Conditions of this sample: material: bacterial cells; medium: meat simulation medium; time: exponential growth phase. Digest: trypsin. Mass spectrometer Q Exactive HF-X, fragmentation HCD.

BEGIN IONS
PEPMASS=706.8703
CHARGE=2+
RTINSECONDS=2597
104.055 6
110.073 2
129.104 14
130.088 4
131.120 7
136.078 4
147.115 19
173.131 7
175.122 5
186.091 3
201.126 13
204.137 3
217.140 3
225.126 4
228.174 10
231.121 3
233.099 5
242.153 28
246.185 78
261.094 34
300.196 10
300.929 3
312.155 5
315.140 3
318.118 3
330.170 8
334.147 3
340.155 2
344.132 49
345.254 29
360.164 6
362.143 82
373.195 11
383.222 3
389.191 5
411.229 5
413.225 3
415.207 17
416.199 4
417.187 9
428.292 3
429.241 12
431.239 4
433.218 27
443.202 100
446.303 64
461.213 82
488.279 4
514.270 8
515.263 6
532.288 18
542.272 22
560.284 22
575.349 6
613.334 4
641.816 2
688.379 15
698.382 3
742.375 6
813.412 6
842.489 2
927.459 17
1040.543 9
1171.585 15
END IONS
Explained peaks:
242.153,b2
927.459,y8
1171.585,y10
373.195,b3
1040.543,y9
104.055,imm M
742.375,y6
813.412,y7
175.122,y1
613.334,y5
225.126,b2-NH3
383.222,y3
110.073,imm H
641.816,y11-NH3(2+)
Top hit: LQMINAEVMAHR (prob. 0.90)
Modified residues: none | Molecular formula: C59H101N19O17S2 | Monoisotopic mass: 1411.7064 Da | Mass error: +13.9 ppm | Matched intensity: 12% | Bond coverage: 8 of 11 | Neutral mass: 1411.726 Da